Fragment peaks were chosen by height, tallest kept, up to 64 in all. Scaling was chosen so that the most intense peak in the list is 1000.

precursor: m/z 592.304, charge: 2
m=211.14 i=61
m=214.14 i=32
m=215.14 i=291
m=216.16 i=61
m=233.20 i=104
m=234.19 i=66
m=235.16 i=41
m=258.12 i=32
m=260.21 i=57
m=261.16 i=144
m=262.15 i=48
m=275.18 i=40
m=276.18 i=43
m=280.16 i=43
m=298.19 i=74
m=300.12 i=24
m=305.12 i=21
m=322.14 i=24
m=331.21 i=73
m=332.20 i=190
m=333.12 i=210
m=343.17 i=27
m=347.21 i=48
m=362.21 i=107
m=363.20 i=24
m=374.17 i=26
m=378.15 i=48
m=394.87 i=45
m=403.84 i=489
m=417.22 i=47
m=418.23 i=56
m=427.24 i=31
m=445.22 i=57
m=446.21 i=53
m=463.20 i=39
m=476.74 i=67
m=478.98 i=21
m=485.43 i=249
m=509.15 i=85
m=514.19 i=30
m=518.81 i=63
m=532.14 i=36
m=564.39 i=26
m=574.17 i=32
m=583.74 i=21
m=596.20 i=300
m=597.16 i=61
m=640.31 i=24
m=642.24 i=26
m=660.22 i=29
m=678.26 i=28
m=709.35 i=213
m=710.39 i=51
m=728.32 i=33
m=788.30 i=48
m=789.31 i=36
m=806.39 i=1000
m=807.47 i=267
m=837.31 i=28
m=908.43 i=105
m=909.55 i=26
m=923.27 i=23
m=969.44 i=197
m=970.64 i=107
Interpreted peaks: 215.14 b2 | 258.12 y2-NH3 | 275.18 y2 | 362.21 y3 | 363.20 y3 isotope | 378.15 b3 | 403.84 y7 2+ | 485.43 y8 2+ | 509.15 y4 | 596.20 y5 | 597.16 y5 isotope | 709.35 y6 | 710.39 y6 isotope | 788.30 y7-H2O | 806.39 y7 | 807.47 y7 isotope | 969.44 y8
Candidates:
- DVYPLSFSQK (very high, 99%)
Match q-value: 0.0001

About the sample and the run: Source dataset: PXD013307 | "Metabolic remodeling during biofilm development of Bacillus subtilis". The material is from Bacillus subtilis subsp. subtilis NCIB 3610 = ATCC 6051 = DSM 10. Experimental condition: strain: NCIB 3610; material: pellicle biofilm cells; time: 28 h. Protein cleavage by trypsin. Fragmentation was carried out by HCD. Fragments were measured at unit resolution, so match them within 0.5 m/z.